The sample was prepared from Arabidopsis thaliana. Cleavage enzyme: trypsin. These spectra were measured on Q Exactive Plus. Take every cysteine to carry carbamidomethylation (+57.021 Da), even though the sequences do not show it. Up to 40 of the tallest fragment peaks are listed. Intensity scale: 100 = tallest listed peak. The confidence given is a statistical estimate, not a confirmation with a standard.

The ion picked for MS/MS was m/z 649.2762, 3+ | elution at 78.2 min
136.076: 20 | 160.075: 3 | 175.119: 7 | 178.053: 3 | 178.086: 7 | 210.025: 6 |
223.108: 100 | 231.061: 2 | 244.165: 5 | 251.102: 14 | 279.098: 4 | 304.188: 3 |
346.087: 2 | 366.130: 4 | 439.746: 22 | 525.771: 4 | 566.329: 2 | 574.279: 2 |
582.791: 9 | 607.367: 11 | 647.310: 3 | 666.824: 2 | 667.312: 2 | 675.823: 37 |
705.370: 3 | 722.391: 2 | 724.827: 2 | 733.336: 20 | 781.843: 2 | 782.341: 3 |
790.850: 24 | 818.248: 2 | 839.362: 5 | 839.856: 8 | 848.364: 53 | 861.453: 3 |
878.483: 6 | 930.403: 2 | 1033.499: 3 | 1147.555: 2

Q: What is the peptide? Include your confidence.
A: SYDDDGENGDGVDLYRR - firm

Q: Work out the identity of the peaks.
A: immonium Y 136.076, y1 175.119, a2 223.108, int(DD) 231.061, b2 251.102, int(YD) 279.098, y4(2+) 304.188, int(DDD) 346.087, b3 366.130, y7(2+) 439.746, y9(2+) 525.771, y10-NH3(2+) 574.279, y10(2+) 582.791, y4 607.367, y11(2+) 647.310, y12-H2O(2+) 666.824, y12-NH3(2+) 667.312, y12(2+) 675.823, y5-NH3 705.370, y5 722.391, y13-NH3(2+) 724.827, y13(2+) 733.336, y14-H2O(2+) 781.843, y14-NH3(2+) 782.341, y14(2+) 790.850, y15-H2O(2+) 839.362, y15-NH3(2+) 839.856, y15(2+) 848.364, y7-NH3 861.453, y7 878.483, y9-NH3 1033.499, y10-NH3 1147.555

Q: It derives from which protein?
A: 23.6 kDa heat shock protein, mitochondrial (HSP23.6, Q96331), residues 39 to 55.

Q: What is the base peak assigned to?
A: The ion at m/z 223.108 is a2, corresponding to the first 2 residues (SY), charge 1+, minus CO.